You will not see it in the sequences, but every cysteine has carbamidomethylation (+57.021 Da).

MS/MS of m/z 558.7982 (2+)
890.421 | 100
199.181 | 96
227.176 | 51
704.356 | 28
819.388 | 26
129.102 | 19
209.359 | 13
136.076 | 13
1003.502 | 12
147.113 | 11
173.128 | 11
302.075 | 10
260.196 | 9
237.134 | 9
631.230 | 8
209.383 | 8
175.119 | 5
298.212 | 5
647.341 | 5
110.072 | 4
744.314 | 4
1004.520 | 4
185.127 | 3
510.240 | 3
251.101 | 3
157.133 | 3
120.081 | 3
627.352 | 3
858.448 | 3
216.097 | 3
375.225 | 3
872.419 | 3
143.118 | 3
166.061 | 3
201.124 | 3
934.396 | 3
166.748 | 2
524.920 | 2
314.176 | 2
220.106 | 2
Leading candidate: ILADGSGQDIK
Estimated confidence: secure
Not ruled out: none close
PTMs: none
Chemical formula: C47H81N13O18
Calculated mass: 1115.5823 Da
Precursor mass error: -0.4 ppm
Bond coverage: 8 of 10
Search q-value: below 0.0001
From protein: ATP-dependent Clp protease proteolytic subunit (clpP, A0A3S6QMX2)
Protein's organism: Liquorilactobacillus hordei
Observed mass: 1115.582 Da
Residues the ladder does not order: S6-Q8
Peak assignments: {"890.421": "y9", "199.181": "a2", "227.176": "b2", "704.356": "y7", "819.388": "y8", "129.102": "y1-18", "1003.502": "y10", "147.113": "y1", "260.196": "y2", "298.212": "b3", "647.341": "y6", "185.127": "int LA", "157.133": "int LA-28", "375.225": "y3", "872.419": "y9-18"}

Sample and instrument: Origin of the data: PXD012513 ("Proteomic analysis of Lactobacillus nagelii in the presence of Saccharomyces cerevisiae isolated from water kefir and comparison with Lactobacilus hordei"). Experimental condition: organism: Liquorilactobacillus hordei; strain: TMW 1.1822; material: whole culture cells; treatment: none (single culture); time: 10 hour; medium: water kefir medium. The proteins were cleaved with trypsin. Instrument: Q Exactive HF, HCD.